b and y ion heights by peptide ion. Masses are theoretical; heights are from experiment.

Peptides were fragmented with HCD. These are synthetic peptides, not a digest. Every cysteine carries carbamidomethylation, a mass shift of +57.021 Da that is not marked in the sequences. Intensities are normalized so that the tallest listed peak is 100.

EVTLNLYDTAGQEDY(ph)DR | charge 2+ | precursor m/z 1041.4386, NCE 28
> picco 175.119: 17 y1
> picco 229.118: 7 b2
> picco 330.166: 24 b3
> picco 443.250: 8 b4
> picco 533.176: 7 y3
> picco 557.293: 11 b5
> picco 648.203: 19 y4
> picco 670.377: 19 b6
> picco 777.245: 16 y5
> picco 962.325: 90 y7
> picco 1033.362: 45 y8
> picco 1134.410: 58 y9
> picco 1249.437: 94 y10
> picco 1412.500: 100 y11
> picco 1525.584: 33 y12
> picco 1639.627: 38 y13

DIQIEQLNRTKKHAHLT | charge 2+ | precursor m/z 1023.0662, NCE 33
> picco 229.118: 14 b2
> picco 357.177: 39 b3
> picco 370.208: 42 y3
> picco 441.246: 17 y4
> picco 470.261: 6 b4
> picco 578.305: 23 y5
> picco 706.399: 10 y6
> picco 723.918: 8 y12 2+
> picco 838.466: 13 b14 2+
> picco 840.446: 5 b7
> picco 906.995: 60 b15 2+
> picco 909.011: 7 y15 2+
> picco 935.542: 5 y8
> picco 963.537: 100 b16 2+
> picco 965.553: 18 y16 2+
> picco 1339.733: 10 b11
> picco 1467.828: 10 b12

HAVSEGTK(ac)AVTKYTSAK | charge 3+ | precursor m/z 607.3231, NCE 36
> picco 147.113: 35 y1
> picco 209.103: 100 b2
> picco 218.150: 23 y2
> picco 305.182: 9 y3
> picco 308.172: 23 b3
> picco 406.230: 24 y4
> picco 426.714: 6 b8 2+
> picco 462.233: 9 b9 2+
> picco 524.246: 11 b5
> picco 569.293: 40 y5
> picco 569.827: 9 y10 2+
> picco 581.268: 10 b6
> picco 682.315: 17 b7
> picco 697.388: 31 y6
> picco 713.383: 7 y13 2+
> picco 756.899: 21 y14 2+
> picco 798.436: 69 y7
> picco 806.433: 21 y15 2+
> picco 841.952: 10 y16 2+
> picco 852.421: 26 b8
> picco 897.504: 55 y8
> picco 923.458: 31 b9
> picco 968.541: 67 y9
> picco 1022.527: 9 b10
> picco 1138.647: 18 y10

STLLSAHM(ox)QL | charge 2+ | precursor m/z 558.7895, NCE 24
> picco 132.102: 17 y1
> picco 189.087: 30 b2
> picco 260.160: 3 y2
> picco 302.171: 37 b3
> picco 407.196: 4 y3
> picco 408.208: 5 y7 2+
> picco 415.255: 18 b4
> picco 429.213: 2 b8 2+
> picco 464.750: 20 y8 2+
> picco 493.242: 14 b9 2+
> picco 502.287: 10 b5
> picco 515.273: 3 y9 2+
> picco 544.255: 12 y4
> picco 615.292: 20 y5
> picco 702.324: 100 y6
> picco 815.408: 70 y7
> picco 857.419: 4 b8
> picco 928.492: 37 y8
> picco 985.477: 15 b9

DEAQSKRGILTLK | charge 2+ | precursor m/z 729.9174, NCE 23
> picco 147.113: 17 y1
> picco 245.077: 14 b2
> picco 260.197: 20 y2
> picco 316.114: 9 b3
> picco 361.245: 29 y3
> picco 474.329: 17 y4
> picco 549.799: 9 b10 2+
> picco 572.364: 9 y10 2+
> picco 600.323: 23 b11 2+
> picco 607.883: 69 y11 2+
> picco 644.434: 6 y6
> picco 656.865: 91 b12 2+
> picco 672.404: 100 y12 2+
> picco 800.535: 6 y7
> picco 815.401: 6 b7
> picco 985.506: 14 b9
> picco 1015.662: 6 y9
> picco 1098.590: 20 b10
> picco 1312.722: 9 b12

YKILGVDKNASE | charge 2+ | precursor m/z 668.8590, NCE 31
> picco 148.060: 66 y1
> picco 235.092: 23 y2
> picco 292.166: 100 b2
> picco 405.250: 73 b3
> picco 518.334: 29 b4
> picco 548.267: 18 y5
> picco 551.816: 17 b10 2+
> picco 587.327: 37 y11 2+
> picco 595.332: 33 b11 2+
> picco 663.294: 29 y6
> picco 674.424: 21 b6
> picco 762.363: 10 y7
> picco 819.384: 94 y8
> picco 932.468: 80 y9
> picco 1045.552: 76 y10

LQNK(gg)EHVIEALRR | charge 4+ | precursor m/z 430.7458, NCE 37
> picco 175.119: 55 y1
> picco 242.150: 8 b2
> picco 258.174: 35 y4 2+
> picco 322.696: 8 y5 2+
> picco 331.220: 3 y2
> picco 331.870: 11 y8 3+
> picco 379.238: 39 y6 2+
> picco 428.772: 55 y7 2+
> picco 444.304: 3 y3
> picco 455.597: 4 y10 3+
> picco 493.611: 4 y11 3+
> picco 497.301: 100 y8 2+
> picco 515.341: 14 y4
> picco 561.823: 80 y9 2+
> picco 644.384: 15 y5
> picco 682.891: 21 y10 2+
> picco 739.913: 6 y11 2+
> picco 757.468: 20 y6
> picco 856.536: 6 y7

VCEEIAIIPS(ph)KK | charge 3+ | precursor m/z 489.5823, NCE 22
> picco 147.113: 21 y1
> picco 260.106: 34 b2
> picco 270.133: 17 y4 2+
> picco 275.208: 6 y2
> picco 326.675: 8 y5 2+
> picco 418.736: 6 y7 2+
> picco 475.278: 5 y8 2+
> picco 518.192: 17 b4
> picco 539.259: 95 y4
> picco 604.320: 15 y10 2+
> picco 631.276: 25 b5
> picco 652.343: 32 y5
> picco 684.336: 31 y11 2+
> picco 702.313: 100 b6
> picco 765.427: 20 y6
> picco 815.397: 91 b7
> picco 836.464: 7 y7

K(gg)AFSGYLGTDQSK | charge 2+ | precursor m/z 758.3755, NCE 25
> picco 147.113: 5 y1
> picco 234.145: 9 y2
> picco 314.182: 43 b2
> picco 362.203: 9 y3
> picco 461.251: 45 b3
> picco 477.230: 9 y4
> picco 548.283: 18 b4
> picco 578.278: 6 y5
> picco 605.304: 7 b5
> picco 635.299: 38 y6
> picco 685.323: 3 b12 2+
> picco 748.384: 27 y7
> picco 768.367: 17 b6
> picco 881.452: 23 b7
> picco 911.447: 11 y8
> picco 938.473: 4 b8
> picco 968.468: 37 y9
> picco 1039.521: 5 b9
> picco 1055.500: 64 y10
> picco 1154.548: 9 b10
> picco 1202.569: 100 y11
> picco 1273.606: 16 y12
> picco 1282.606: 4 b11
> picco 1369.638: 4 b12

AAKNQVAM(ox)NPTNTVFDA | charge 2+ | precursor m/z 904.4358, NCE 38
> picco 143.081: 15 b2
> picco 205.082: 67 y2
> picco 271.176: 30 b3
> picco 352.150: 46 y3
> picco 385.219: 61 b4
> picco 415.713: 5 b8 2+
> picco 472.735: 12 b9 2+
> picco 513.278: 86 b5
> picco 521.261: 6 b10 2+
> picco 552.266: 9 y5
> picco 571.785: 5 b11 2+
> picco 612.346: 100 b6
> picco 679.330: 7 b13 2+
> picco 683.383: 36 b7
> picco 802.398: 16 b15 2+
> picco 830.419: 27 b8
> picco 864.410: 6 y8
> picco 944.462: 67 b9
> picco 978.453: 3 y9
> picco 1142.562: 10 b11
> picco 1256.605: 7 b12

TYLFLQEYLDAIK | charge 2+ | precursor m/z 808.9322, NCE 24
> picco 147.113: 14 y1
> picco 260.197: 6 y2
> picco 265.118: 100 b2
> picco 331.234: 8 y3
> picco 378.202: 67 b3
> picco 446.261: 19 y4
> picco 490.258: 2 y8 2+
> picco 525.271: 25 b4
> picco 546.800: 6 y9 2+
> picco 559.345: 10 y5
> picco 620.335: 15 y10 2+
> picco 638.355: 13 b5
> picco 676.877: 21 y11 2+
> picco 722.408: 21 y6
> picco 758.408: 2 y12 2+
> picco 766.413: 5 b6
> picco 851.451: 33 y7
> picco 895.456: 4 b7
> picco 979.509: 62 y8
> picco 1058.519: 3 b8
> picco 1092.594: 63 y9
> picco 1171.603: 2 b9
> picco 1239.662: 67 y10
> picco 1286.630: 1 b10
> picco 1352.746: 36 y11
> picco 1357.667: 2 b11
> picco 1470.751: 1 b12

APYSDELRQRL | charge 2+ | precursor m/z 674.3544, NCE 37
> picco 169.097: 81 b2
> picco 288.203: 5 y2
> picco 332.160: 14 b3
> picco 343.227: 19 y5 2+
> picco 407.748: 100 y6 2+
> picco 416.262: 24 y3
> picco 419.193: 10 b4
> picco 465.262: 10 y7 2+
> picco 508.778: 10 y8 2+
> picco 534.219: 10 b5
> picco 572.363: 10 y4
> picco 590.309: 14 y9 2+
> picco 608.807: 81 b10 2+
> picco 638.836: 71 y10 2+
> picco 663.262: 10 b6
> picco 685.447: 10 y5
> picco 814.489: 10 y6
> picco 932.447: 10 b8
> picco 1016.548: 19 y8
> picco 1060.506: 10 b9
> picco 1179.612: 19 y9